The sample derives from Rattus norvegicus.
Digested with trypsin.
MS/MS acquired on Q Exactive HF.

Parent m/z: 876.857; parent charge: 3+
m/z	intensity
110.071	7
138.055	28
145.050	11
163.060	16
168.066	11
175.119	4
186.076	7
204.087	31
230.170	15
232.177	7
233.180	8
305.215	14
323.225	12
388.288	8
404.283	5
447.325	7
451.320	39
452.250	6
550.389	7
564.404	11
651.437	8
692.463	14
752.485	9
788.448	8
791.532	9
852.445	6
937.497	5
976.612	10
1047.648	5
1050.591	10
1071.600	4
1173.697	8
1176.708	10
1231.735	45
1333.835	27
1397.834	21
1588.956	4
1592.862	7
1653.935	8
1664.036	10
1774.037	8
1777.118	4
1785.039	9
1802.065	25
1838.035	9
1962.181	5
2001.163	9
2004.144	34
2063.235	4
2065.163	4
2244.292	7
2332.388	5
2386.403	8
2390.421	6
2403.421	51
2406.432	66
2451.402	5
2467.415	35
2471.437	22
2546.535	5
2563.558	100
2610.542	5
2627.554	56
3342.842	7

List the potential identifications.
[+304.2071]-M[+15.9949]ITGEIK[+304.2071]PSAGQVQLK[+304.2071]
How sure: 0.99
Runners-up: none in contention

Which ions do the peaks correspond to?
m/z 305.22: tag ion
m/z 451.32: y1
m/z 452.25: b1
m/z 564.40: y2
m/z 692.46: y3
m/z 788.45: b5-CH4SO
m/z 791.53: y4
m/z 852.45: b5
m/z 976.61: y6
m/z 1047.65: y7
m/z 1231.74: y9
m/z 1333.84: b7-CH4SO
m/z 1397.83: b7
m/z 1588.96: b10-CH4SO
m/z 1664.04: y10
m/z 1774.04: b12-CH4SO
m/z 1777.12: y11
m/z 1838.04: b12
m/z 2001.16: b14-CH4SO
m/z 2065.16: b14

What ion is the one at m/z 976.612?
Peak at m/z 976.612, assigned y6: the last 6 residues (GQVQLK), charge 1+.

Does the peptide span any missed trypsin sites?
No site was missed.